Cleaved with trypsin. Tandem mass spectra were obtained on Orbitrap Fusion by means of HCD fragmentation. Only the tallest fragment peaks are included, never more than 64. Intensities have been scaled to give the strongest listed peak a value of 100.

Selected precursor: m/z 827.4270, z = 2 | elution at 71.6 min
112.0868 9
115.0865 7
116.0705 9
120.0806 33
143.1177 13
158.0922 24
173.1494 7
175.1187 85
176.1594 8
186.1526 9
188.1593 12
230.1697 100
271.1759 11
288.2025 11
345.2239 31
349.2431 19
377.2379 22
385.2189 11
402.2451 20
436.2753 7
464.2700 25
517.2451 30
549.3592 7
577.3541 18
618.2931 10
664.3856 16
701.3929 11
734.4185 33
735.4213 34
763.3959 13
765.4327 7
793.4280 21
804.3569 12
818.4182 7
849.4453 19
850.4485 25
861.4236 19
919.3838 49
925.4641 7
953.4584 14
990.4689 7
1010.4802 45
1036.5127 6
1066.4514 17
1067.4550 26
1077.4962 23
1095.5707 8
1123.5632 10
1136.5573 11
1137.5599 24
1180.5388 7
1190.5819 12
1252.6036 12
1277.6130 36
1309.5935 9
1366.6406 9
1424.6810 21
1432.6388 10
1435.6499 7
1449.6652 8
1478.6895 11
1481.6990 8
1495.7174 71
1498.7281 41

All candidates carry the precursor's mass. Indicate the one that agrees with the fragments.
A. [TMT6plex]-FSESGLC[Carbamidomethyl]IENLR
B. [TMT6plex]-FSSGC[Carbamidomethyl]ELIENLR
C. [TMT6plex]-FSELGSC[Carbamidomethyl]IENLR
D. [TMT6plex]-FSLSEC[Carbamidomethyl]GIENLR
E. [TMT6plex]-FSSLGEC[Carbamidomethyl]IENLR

Option D. Matched b and y ions stand at 12 for A, 11 for B, 12 for C, 19 for D and 14 for E.

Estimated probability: 99%
Assignments: 175.1187 (y1); 288.2025 (y2); 402.2451 (y3); 701.3929 (y6); 861.4236 (y7); 990.4689 (y8); 1077.4962 (y9); 1190.5819 (y10); 1277.6130 (y11); 377.2379 (b1); 464.2700 (b2); 577.3541 (b3); 664.3856 (b4); 793.4280 (b5); 953.4584 (b6); 1010.4802 (b7); 1123.5632 (b8); 1252.6036 (b9); 1366.6406 (b10); 158.0922 (y1-NH3); 271.1759 (y2-NH3); 385.2189 (y3-NH3); 349.2431 (a1); 436.2753 (a2); 549.3592 (a3); 765.4327 (a5); 925.4641 (a6); 1095.5707 (a8); 818.4182 (precursor-H2O++); 112.0868 (immonium R-NH3); 120.0806 (immonium F); 230.1697 (whole tag)